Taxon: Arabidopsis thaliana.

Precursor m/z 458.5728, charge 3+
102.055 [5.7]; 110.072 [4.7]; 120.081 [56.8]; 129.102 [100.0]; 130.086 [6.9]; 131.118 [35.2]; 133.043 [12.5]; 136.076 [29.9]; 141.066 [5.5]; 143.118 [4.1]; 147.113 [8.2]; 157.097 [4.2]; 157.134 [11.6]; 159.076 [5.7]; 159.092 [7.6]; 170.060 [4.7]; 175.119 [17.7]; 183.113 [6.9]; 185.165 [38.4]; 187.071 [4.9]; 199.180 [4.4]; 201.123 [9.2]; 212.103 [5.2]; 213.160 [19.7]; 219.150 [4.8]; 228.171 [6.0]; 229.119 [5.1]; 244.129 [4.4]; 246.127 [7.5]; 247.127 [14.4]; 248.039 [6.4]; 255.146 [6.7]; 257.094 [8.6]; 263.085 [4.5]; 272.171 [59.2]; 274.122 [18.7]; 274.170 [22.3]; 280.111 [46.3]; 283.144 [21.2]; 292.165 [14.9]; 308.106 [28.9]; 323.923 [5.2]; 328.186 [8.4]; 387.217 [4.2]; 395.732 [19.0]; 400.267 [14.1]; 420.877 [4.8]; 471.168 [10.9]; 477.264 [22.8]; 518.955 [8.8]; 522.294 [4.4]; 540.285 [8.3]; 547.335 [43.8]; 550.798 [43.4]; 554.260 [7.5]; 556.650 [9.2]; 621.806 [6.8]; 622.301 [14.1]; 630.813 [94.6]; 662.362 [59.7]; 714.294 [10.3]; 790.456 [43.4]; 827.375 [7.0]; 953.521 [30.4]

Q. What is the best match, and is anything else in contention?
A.
* IC[Carbamidomethyl]FYKDFKPR | confident, 99%

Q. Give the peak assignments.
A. y1 at 175.12 | y2 at 272.17 | y3 at 400.27 | y4 at 547.34 | y4(2+) at 274.17 | y5 at 662.36 | y6 at 790.46 | y6(2+) at 395.73 | y7 at 953.52 | y7(2+) at 477.26 | y8(2+) at 550.80 | y9(2+) at 630.81 | y9(3+) at 420.88 | b2 at 274.12 | b6 at 827.38 | y2-NH3 at 255.15 | y6-NH3(2+) at 387.22 | y9-H2O(2+) at 621.81 | y9-NH3(2+) at 622.30 | a2 at 246.13 | internal KD at 244.13 | internal C[Carbamidomethyl]F-CO at 280.11 | internal YK at 292.17 | internal C[Carbamidomethyl]F at 308.11 | internal C[Carbamidomethyl]FY at 471.17 | internal FYKD at 554.26 | imm. F at 120.08 | imm. C(cam) at 133.04 | imm. Y at 136.08